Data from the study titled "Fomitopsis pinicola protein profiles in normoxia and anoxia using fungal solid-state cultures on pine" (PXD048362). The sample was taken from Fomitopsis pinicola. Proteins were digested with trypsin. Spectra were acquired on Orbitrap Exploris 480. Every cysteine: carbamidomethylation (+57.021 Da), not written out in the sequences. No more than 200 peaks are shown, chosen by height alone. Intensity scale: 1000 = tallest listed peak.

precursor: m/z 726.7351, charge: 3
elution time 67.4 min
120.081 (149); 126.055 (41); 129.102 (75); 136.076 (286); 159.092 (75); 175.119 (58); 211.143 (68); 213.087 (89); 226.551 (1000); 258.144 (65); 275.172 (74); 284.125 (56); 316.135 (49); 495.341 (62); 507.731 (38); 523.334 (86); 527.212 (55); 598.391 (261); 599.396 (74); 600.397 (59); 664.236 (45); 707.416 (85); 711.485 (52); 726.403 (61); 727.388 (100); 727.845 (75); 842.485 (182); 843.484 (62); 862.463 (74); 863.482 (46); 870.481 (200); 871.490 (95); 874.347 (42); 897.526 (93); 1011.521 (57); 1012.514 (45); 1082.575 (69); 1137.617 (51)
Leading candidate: LRPGVPSYPDAQDAIPLIQK
Assignment confidence: 90%
Modified residues: none | Elemental formula: C99H160N26O29 | Theoretical neutral mass: 2177.1845 Da | Precursor error: -0.5 ppm | Bonds covered: 8 of 19 | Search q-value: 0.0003
Fragment annotation:
- 129.102: y1-H2O
- 136.076: imm Y
- 175.119: b3-H2O++
- 258.144: y2-NH3
- 275.172: y2
- 284.125: internal-PDA
- 495.341: a5
- 523.334: b5
- 527.212: internal-PDAQD
- 598.391: y5
- 599.396: y5 13C
- 600.397: y5 13C2
- 707.416: b7
- 711.485: y6
- 842.485: a8
- 843.484: a8 13C
- 870.481: b8
- 871.490: b8 13C
- 897.526: y8
- 1082.575: b10